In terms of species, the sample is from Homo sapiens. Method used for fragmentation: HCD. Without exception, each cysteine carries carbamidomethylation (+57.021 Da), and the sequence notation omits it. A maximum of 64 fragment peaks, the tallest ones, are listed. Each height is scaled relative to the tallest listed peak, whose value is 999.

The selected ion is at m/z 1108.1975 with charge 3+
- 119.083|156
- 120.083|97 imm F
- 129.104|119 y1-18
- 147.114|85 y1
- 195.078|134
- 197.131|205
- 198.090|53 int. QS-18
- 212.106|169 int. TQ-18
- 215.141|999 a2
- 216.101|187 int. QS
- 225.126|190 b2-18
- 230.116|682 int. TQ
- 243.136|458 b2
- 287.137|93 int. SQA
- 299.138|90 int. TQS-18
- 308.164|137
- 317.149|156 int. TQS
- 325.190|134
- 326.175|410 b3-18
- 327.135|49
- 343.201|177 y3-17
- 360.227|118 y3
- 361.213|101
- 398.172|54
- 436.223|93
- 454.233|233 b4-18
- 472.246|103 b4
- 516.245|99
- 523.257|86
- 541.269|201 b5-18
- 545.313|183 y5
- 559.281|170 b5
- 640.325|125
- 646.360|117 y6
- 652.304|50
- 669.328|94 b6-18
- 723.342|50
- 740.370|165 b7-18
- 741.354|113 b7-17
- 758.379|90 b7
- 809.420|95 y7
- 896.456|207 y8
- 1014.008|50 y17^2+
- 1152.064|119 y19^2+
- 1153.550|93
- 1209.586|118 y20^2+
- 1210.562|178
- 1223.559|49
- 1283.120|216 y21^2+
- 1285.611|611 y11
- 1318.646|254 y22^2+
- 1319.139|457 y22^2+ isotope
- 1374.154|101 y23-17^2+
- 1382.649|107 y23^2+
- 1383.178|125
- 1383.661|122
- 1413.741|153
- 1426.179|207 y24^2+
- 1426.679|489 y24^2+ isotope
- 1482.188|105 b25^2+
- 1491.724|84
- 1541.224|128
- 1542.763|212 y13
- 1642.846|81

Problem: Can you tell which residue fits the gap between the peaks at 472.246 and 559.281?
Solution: Here the gap is 87.035, a match for serine (S) with its residue mass of 87.032.

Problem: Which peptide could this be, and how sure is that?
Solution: EITQSQAFDFEFTHVEKPYESYTGQNVK
Assignment confidence: 99%
Alternative assignments: none found

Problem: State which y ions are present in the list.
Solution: y1, y3, y5, y6, y7, y8, y11, y13, y17, y19, y20, y21, y22, y23 and y24.

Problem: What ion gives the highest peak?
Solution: m/z: 215.141 | Ion: a2 | Description: the first 2 residues (EI), charge 1+, minus CO